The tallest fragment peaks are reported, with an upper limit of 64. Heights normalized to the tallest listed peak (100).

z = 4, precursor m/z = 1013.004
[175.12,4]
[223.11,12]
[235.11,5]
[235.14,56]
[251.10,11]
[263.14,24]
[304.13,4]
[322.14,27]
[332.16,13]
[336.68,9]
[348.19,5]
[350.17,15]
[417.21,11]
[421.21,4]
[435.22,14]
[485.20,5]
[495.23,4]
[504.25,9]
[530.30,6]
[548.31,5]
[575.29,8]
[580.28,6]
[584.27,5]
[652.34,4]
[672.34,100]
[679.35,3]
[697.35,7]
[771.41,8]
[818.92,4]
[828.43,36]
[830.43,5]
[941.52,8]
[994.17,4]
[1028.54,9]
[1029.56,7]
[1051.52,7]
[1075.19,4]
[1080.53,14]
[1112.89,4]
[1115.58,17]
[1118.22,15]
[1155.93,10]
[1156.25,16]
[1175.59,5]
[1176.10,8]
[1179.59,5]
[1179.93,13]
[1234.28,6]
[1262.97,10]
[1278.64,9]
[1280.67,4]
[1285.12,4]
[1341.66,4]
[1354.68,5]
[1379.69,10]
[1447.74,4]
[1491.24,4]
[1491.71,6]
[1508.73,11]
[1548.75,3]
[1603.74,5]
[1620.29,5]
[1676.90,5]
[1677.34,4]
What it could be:
1. YVSYALLSGDSSVLEDRCLNGLKETYSSLGVPANSNAR [fairly high]
Modified residues: none; Chemical formula: C174H278N48O61S; Theoretical neutral mass: 4047.9848 Da; Intensity explained: 46%; Bonds covered: 11 of 37; Measured neutral mass: 4047.987 Da; Order not fixed by the main ion series: Y1-V2, G9-D10, S11-D16, R17-G30, V31-A37
Peak annotations:
y1: 175.12
a2: 235.14
b2: 263.14
int(SYA-H2O): 304.13
int(SYA): 322.14
b3-H2O: 332.16
int(YAL): 348.19
b3: 350.17
int(VSYA): 421.21
int(SYAL): 435.22
b4-H2O: 495.23
b5: 584.27
b6-H2O: 679.35
b6: 697.35
y8: 828.43
y28 3+: 994.17
y30 3+: 1051.52
y31 3+: 1080.53
y32 3+: 1118.22
y22 2+: 1175.59
y22 2+ M+1: 1176.10
y34 3+: 1179.59
y34 3+ M+1: 1179.93
y36 3+: 1262.97
y31 2+: 1620.29

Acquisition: Digestion: trypsin. Peptides were fragmented with HCD and the spectra were recorded on Q Exactive.